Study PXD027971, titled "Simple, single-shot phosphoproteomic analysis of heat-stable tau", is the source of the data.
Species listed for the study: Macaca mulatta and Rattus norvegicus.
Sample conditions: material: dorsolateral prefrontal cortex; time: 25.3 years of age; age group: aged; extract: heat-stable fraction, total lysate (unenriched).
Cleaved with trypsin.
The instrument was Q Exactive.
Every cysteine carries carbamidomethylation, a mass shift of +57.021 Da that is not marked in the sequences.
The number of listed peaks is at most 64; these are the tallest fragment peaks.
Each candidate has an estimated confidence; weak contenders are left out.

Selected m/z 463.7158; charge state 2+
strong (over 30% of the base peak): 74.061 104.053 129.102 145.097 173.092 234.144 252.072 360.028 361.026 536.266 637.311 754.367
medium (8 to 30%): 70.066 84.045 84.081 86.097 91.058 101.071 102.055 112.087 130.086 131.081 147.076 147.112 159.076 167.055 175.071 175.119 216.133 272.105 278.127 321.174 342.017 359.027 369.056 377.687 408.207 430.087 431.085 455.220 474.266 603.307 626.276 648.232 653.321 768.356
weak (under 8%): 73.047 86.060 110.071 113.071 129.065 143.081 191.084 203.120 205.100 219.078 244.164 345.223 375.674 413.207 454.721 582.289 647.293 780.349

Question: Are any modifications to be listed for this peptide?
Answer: None.

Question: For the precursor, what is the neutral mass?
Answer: (m/z − 1.00728) × 2 = 925.417 Da.

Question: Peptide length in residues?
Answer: Residues: 10.

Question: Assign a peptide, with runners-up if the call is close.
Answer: ASMTGASSSK, probability 0.99

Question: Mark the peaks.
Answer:
ion	m/z
imm T	74.061
imm K-NH3	84.081
imm M	104.053
y1-H2O+	129.102
y1-NH3+	130.086
a2+	131.081
y1+	147.112
b2+	159.076
y2-H2O+	216.133
y2+	234.144
b3-H2O+	272.105
y3+	321.174
y8-H2O++	375.674
y4+	408.207
y6+	536.266
y7+	637.311
y8+	768.356

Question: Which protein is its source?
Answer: Treacle ribosome biosis factor 1 (TCOF1, A0A5F8AIZ1, Macaca mulatta), residues 1237 to 1246 (shared; other genes: 1).